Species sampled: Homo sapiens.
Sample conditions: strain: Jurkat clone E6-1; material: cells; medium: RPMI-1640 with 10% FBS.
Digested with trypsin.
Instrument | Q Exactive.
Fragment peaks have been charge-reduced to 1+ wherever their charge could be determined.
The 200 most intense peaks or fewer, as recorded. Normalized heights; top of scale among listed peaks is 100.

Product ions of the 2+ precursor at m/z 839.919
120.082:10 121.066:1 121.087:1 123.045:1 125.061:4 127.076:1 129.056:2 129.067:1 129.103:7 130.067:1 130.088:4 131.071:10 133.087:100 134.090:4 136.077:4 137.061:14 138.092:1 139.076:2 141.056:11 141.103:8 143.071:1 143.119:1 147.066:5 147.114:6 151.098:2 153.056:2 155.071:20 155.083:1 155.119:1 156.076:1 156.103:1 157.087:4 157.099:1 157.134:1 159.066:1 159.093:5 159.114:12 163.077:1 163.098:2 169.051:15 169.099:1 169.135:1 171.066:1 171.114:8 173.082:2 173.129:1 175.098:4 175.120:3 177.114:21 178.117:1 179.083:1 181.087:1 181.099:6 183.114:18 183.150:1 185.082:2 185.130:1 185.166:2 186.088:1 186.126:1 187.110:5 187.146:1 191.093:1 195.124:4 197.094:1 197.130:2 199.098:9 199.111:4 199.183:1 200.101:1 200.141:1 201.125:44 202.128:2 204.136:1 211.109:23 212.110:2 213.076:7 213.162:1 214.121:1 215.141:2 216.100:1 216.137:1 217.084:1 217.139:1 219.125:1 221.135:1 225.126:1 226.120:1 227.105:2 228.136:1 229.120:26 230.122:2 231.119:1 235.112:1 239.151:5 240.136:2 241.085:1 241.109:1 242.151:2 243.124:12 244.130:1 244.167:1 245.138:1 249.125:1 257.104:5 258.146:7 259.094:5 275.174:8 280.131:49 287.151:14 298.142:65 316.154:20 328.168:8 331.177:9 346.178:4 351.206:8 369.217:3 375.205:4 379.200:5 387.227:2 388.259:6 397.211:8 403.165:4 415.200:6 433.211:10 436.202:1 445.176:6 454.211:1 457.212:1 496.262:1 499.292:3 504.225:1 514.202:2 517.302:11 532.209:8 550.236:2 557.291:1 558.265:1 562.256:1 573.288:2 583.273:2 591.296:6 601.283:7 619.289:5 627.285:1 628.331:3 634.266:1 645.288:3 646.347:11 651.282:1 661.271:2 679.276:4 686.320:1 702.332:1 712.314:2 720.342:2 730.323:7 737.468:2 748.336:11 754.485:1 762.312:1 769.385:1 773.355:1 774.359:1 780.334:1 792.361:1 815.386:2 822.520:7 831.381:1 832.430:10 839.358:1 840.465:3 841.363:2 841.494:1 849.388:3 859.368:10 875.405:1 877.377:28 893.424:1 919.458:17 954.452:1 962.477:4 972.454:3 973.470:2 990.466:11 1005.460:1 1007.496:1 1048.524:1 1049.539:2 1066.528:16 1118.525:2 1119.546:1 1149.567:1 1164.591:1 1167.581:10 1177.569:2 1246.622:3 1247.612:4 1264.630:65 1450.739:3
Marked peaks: y1 +K 147.114, y2 +Q 275.174, y3 +I 388.259, y4 +E 517.302, y5 +E 646.347, y6 +W 832.430, y7 +S 919.458, y8 +F 1066.528, y9 +T 1167.581, y10 +P 1264.630, y12 +SV 1450.739, b2 +EV 229.120, b3 +S 316.154, y1-H2O 129.103, y1-NH3 130.088, y2-NH3 258.146, y4-H2O 499.292, y5-H2O 628.331, y8-H2O 1048.524, y9-H2O 1149.567, y10-H2O 1246.622, y10-NH3 1247.612, b2-H2O 211.109, b3-H2O 298.142, b4-H2O 397.211, a2 201.125, internal PTF-H2O 328.168, internal PTF 346.178, internal SWE 403.165, internal PTFS 433.211, internal WEE 445.176, internal SWEE 532.209, internal FSWE 550.236, internal WEEI 558.265, internal PTFSW 619.289, internal PTFSWE 748.336, immonium F 120.082, immonium W 159.093, immonium F M+1 121.087, a2 M+1 202.128, b2 M+1 230.122
Leading candidate: EVSVPTFSWEEIQK
Certainty: 99%
Competing matches: n/a
Formula: C77H115N17O25
Theoretical neutral mass: 1677.8250 Da
Intensity explained: 41%
Bond coverage: 12 of 13